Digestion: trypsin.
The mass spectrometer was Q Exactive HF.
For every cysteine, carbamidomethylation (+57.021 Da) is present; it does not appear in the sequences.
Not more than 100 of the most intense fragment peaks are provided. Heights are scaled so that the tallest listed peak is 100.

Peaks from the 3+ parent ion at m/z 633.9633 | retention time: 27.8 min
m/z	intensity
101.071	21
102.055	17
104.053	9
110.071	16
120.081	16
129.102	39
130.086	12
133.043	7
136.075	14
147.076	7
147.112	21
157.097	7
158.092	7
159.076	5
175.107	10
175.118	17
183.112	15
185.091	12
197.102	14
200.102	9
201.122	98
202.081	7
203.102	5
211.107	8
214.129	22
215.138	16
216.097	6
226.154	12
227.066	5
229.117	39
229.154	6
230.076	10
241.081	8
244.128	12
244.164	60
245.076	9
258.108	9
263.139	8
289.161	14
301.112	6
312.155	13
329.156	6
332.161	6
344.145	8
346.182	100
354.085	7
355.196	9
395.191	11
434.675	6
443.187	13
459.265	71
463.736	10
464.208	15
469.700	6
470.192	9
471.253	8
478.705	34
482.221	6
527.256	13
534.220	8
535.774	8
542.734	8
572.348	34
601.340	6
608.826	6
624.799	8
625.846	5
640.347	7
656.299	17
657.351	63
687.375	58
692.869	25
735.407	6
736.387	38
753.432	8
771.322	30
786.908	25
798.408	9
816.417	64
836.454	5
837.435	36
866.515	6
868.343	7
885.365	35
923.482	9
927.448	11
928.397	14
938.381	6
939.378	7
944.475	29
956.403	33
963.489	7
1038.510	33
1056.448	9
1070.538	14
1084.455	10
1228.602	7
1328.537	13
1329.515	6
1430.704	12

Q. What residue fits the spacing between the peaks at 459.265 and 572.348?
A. The match is leucine or isoleucine (L/I): gap 113.083, residue mass 113.084.

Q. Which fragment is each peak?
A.
mz,ion
175.118,y(1) +R
289.161,y(3) +GG
346.182,y(4) +G
459.265,y(5) +L
572.348,y(6) +L
687.375,y(7) +D
816.417,y(8) +E
944.475,y(9) +Q
214.129,b(2) +GR
527.256,b(5) +PSE
656.299,b(6) +E
771.322,b(7) +D
885.365,b(8) +N
443.187,b(8)++
956.403,b(9) +A
478.705,b(9)++
1084.455,b(10) +Q
542.734,b(10)++
1328.537,b(12) +ED
158.092,y(1)-NH3
329.156,y(4)-NH3
798.408,y(8)-H2O
927.448,y(9)-NH3
463.736,y(9)-H2O++
197.102,b(2)-NH3
868.343,b(8)-NH3
434.675,b(8)-NH3++
939.378,b(9)-NH3
469.700,b(9)-H2O++
470.192,b(9)-NH3++
534.220,b(10)-NH3++
157.097,int PS-CO
185.091,int PS
200.102,int AQ
201.122,int DL-CO
202.081,int DN-CO
227.066,int ED-H2O
229.117,int DL
230.076,int DN
245.076,int ED
258.108,int QE
301.112,int DNA
101.071,imm. Q
102.055,imm. E

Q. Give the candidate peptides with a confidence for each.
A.
#1 GRPSEEDNAQEDLLGGGR - 0.99

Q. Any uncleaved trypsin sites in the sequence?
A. Missed sites: 0.

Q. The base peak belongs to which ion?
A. The m/z 346.182 peak is y(4), meaning the last 4 residues (GGGR), charge 1+.

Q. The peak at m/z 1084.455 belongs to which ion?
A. m/z 1084.455 represents b(10), namely the first 10 residues (GRPSEEDNAQ), charge 1+.

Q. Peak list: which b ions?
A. b2, b5, b6, b7, b8, b9, b10 and b12.